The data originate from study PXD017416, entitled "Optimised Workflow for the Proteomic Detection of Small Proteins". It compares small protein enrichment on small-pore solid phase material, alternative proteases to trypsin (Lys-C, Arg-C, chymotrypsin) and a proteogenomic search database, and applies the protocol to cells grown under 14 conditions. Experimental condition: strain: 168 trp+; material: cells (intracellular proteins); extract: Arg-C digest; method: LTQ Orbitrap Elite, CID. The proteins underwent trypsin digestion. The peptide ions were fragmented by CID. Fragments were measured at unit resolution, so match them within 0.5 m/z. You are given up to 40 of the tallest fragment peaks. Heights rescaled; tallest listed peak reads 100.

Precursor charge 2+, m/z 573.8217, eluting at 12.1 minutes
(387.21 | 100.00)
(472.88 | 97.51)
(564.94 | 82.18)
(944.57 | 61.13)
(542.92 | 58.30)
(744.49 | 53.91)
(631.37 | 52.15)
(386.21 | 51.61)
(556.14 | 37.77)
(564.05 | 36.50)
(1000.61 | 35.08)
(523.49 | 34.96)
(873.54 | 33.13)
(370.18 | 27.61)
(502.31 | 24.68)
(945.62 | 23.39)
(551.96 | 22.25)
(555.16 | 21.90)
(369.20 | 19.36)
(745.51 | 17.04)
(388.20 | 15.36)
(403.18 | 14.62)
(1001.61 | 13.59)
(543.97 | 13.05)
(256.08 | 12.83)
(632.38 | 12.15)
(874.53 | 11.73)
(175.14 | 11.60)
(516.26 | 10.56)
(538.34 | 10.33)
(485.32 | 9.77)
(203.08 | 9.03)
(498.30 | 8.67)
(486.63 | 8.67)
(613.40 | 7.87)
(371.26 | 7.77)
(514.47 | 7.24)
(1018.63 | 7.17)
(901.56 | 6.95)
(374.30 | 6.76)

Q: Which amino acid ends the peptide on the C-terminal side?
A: Residue: lysine (K).

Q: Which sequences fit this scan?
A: {"TTAEIEQKVK": "99%"}

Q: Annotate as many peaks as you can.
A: a(2) at 175.14, b(2) at 203.08, b(3)-H2O at 256.08, y(3) at 374.30, b(4) at 403.18, y(8)^2+ at 472.88, y(4)-NH3 at 485.32, b(5)-H2O at 498.30, y(4) at 502.31, y(9)-H2O^2+ at 514.47, b(5) at 516.26, y(9)^2+ at 523.49, precursor-H2O^2+ at 564.94, y(5)-H2O at 613.40, y(5) at 631.37, y(5) isotope at 632.38, y(6) at 744.49, y(6) isotope at 745.51, y(7) at 873.54, y(7) isotope at 874.53, b(8) at 901.56, y(8) at 944.57, y(8) isotope at 945.62, b(9) at 1000.61, b(9) isotope at 1001.61

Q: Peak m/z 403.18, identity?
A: m/z: 403.18 | Ion: b(4) | Description: the first 4 residues (TTAE), charge 1+

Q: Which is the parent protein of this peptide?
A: Large ribosomal subunit protein uL29 (rpmC, P12873), residues 10 to 19.

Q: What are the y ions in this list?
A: y3, y4, y5, y6, y7, y8 and y9.